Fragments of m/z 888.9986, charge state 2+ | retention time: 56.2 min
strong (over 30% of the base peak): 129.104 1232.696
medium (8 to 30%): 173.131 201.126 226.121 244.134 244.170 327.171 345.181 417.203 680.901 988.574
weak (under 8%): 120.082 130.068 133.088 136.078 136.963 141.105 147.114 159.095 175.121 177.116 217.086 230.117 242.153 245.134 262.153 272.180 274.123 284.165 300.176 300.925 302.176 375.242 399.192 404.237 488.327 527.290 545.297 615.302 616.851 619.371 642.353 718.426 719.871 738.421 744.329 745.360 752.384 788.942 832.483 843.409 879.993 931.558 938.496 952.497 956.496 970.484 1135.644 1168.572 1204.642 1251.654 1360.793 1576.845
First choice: SLTDKPFGVNVMLLSR
Probability: 0.99
Elemental formula: C79H133N21O23S | Mass error: +12.5 ppm | Explained intensity: 66% | Bond coverage: 14 of 15 | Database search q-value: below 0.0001 | Precursor neutral mass: 1775.983 Da
Ion assignments:
y1 175.121
y2 262.153
y3 375.242
y4 488.327
y5 619.371
y6 718.426
y7 832.483
y8 931.558
y9 988.574
y10 1135.644
y11 1232.696
y11(2+) 616.851
y12 1360.793
y12(2+) 680.901
y13(2+) 738.421
y14(2+) 788.942
b2 201.126
b3 302.176
b4 417.203
b5 545.297
b6 642.353
b3-H2O 284.165
b4-H2O 399.192
b5-H2O 527.290
a2 173.131
prec-H2O(2+) 879.993
internal TD 217.086
internal DK 244.134
internal PF 245.134
internal TDK-H2O 327.171
internal TDK 345.181
F immonium 120.082

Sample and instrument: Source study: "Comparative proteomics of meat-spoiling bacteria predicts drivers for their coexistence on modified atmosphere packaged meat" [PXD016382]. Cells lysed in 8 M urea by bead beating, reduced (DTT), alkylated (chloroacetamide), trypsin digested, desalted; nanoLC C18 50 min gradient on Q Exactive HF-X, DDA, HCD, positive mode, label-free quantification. Recorded for this sample: material: bacterial cells; medium: meat simulation medium; time: exponential growth phase. Proteolysis was carried out with trypsin. MS2 spectra: HCD, acquired on Q Exactive HF-X.